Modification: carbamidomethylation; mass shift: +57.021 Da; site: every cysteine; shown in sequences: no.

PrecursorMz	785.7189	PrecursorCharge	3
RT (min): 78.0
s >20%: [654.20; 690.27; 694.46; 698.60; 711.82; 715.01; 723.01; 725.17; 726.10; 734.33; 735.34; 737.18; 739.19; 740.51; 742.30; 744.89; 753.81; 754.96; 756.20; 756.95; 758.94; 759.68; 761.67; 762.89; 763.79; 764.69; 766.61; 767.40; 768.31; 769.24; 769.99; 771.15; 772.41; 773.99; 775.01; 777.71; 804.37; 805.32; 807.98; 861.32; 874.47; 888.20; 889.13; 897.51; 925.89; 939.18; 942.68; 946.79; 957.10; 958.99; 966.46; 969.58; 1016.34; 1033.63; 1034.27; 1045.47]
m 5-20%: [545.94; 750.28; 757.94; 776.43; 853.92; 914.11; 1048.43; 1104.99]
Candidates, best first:
1. GFNWGPQTQPIVAAFSENYTK (90%)
Calculated mass: 2354.1331 Da | Precursor mass error: +0.7 ppm | Intensity explained: 11%
Peak labels: 654.20: y5, 734.33: y13 2+ or b14 2+, 807.98: b15 2+, 897.51: y16 2+, 925.89: y17 2+, 1016.34: b9, 1104.99: b20 2+

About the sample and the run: Proteins were cut into peptides with trypsin. Tandem mass spectra were obtained by CID. Fragments were measured at unit resolution, so match them within 0.5 m/z.